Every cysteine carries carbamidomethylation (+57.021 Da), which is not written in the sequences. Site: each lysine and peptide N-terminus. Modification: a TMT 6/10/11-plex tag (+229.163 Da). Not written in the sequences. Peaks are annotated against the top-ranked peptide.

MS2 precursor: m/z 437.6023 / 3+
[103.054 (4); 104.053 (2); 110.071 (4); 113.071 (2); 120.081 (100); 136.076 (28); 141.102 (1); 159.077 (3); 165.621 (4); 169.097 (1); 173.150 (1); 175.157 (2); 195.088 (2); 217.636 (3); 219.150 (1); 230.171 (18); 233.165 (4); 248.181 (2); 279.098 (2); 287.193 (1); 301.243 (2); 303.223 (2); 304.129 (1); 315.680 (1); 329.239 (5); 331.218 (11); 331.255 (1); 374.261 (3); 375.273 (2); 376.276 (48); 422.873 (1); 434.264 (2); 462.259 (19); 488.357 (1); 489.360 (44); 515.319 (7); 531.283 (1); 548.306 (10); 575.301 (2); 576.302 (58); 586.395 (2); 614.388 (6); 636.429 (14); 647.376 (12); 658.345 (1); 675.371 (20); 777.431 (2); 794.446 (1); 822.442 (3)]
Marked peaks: imm. M (104.053) | imm. F (120.081) | tag ion (230.171) | a1 (303.223) | b1 (331.218) | y1 (376.276) | a2 (434.264) | b2 (462.259) | y2 (489.360) | a3 (548.306) | b3 (576.302) | y3 (636.429) | a4 (647.376) | b4-NH3 (658.345) | b4 (675.371) | a5 (794.446) | b5 (822.442)
Putative peptide: TMNVFLK
Chance of being right: 0.99
PTMs: only the fixed ones
From protein: Complement C3 (C3, A0A8C0NYP3)
Residues: 840-846
Protein's organism: Canis lupus
Precursor neutral mass: 1309.785 Da
Stretches of unproven order: none

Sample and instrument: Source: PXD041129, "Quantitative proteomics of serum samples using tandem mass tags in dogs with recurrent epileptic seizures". Sample organism: Canis lupus. Digestion was done with trypsin. The instrument was Q Exactive.